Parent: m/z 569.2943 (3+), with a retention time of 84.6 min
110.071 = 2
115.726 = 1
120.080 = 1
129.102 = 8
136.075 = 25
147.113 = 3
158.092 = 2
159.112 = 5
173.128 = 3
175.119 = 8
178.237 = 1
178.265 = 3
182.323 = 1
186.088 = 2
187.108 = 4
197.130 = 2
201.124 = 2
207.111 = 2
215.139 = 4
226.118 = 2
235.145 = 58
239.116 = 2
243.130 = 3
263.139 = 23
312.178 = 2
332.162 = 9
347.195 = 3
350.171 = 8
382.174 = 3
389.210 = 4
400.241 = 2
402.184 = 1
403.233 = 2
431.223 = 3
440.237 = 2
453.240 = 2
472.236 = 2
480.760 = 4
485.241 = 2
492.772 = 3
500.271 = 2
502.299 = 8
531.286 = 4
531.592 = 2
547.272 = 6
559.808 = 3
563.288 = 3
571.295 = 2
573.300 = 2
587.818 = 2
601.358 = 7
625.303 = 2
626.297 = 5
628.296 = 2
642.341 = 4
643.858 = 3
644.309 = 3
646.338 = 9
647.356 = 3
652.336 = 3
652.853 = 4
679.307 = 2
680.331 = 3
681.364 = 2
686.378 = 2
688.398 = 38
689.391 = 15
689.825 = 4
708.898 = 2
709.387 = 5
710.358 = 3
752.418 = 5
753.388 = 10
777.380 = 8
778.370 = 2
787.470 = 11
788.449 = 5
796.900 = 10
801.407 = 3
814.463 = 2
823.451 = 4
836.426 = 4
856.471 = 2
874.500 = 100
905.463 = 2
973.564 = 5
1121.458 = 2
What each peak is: 796.900 = y14^2, 753.388 = y13^2, 646.338 = y6, 777.380 = y7, 129.102 = y1-H2O, 547.272 = y5, 801.407 = b7, 173.128 = a2, 680.331 = y12-H2O^2, 347.195 = y3, 147.113 = y1, 563.288 = prec-H2O^3, 453.240 = y8^2, 201.124 = b2, 571.295 = b10-H2O^2, 905.463 = y8, 686.378 = b6
Assignment: LSKEDIDKMVAEAEK [90%]
Formula: C72H124N18O27S
Calculated monoisotopic mass: 1704.8604 Da
Precursor error: +0.4 ppm
Explained intensity: 15%
Bonds covered: 9 of 14
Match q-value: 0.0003
Residues whose order the peaks leave open: K3-I6, A11-E12, A13-E14

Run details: Experimental condition: organism: Saccharomyces cerevisiae. enzyme=trypsin. Fragmented by HCD.